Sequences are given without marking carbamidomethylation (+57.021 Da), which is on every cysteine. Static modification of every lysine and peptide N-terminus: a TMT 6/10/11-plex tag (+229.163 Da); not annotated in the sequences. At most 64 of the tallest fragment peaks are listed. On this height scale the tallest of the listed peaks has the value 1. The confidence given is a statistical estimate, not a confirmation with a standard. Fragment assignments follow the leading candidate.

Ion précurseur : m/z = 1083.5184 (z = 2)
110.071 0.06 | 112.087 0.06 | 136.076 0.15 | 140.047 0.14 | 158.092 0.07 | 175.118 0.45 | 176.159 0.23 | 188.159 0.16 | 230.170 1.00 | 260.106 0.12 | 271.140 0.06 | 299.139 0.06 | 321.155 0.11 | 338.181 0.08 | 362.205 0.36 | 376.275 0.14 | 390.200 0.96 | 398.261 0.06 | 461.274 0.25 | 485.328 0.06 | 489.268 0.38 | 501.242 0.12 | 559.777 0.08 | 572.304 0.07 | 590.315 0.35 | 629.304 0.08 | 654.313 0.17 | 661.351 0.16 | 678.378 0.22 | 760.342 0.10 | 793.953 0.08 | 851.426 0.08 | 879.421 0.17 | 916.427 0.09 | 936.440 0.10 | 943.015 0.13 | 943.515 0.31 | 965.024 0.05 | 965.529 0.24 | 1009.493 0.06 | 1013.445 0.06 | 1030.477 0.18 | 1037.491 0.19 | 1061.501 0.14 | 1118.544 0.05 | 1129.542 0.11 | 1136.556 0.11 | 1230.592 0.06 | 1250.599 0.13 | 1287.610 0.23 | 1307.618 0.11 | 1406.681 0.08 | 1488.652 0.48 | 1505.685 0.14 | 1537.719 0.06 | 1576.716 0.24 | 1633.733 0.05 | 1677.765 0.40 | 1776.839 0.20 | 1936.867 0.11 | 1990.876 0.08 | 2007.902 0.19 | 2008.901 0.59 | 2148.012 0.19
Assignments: 112.087 Imm-R-NH3 | 136.076 Imm-Y | 158.092 y1-NH3 | 175.118 y1 | 230.170 tag ion | 260.106 int MQ | 271.140 int VNG | 321.155 y2-NH3 | 338.181 y2 | 362.205 a1 | 390.200 b1 | 461.274 a2 | 489.268 b2 | 501.242 y3 | 572.304 b3-H2O | 590.315 b3 | 629.304 y4 | 661.351 b4 | 760.342 y5 | 851.426 a5 | 879.421 b5 | 916.427 y7 | 936.440 b6 | 1009.493 a7 | 1013.445 y8-NH3 | 1030.477 y8 | 1037.491 b7 | 1118.544 b8-H2O | 1129.542 y9 | 1136.556 b8 | 1230.592 y10 | 1250.599 b9 | 1287.610 y11 | 1307.618 b10 | 1406.681 b11 | 1488.652 y12-NH3 | 1505.685 y12 | 1537.719 b12 | 1576.716 y13 | 1677.765 y14 | 1776.839 y15
Peptide candidates:
1) CVTAW(diox)GTVNGVMQYYR (prob. 0.90)
Modified residues: dioxidation on W5 | Chemical formula: C92[13C]4H145N24[15N]O28S2 | Calculated monoisotopic mass: 2165.0237 Da | Error: -0.7 ppm | Explained intensity: 70% | Cleavages seen: 15 of 15 | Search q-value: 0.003 | Precursor neutral mass: 2165.022 Da

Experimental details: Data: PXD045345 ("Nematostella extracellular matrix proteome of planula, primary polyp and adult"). This one is from Nematostella vectensis. Enzyme used for proteolysis: trypsin. The instrument used was Q Exactive.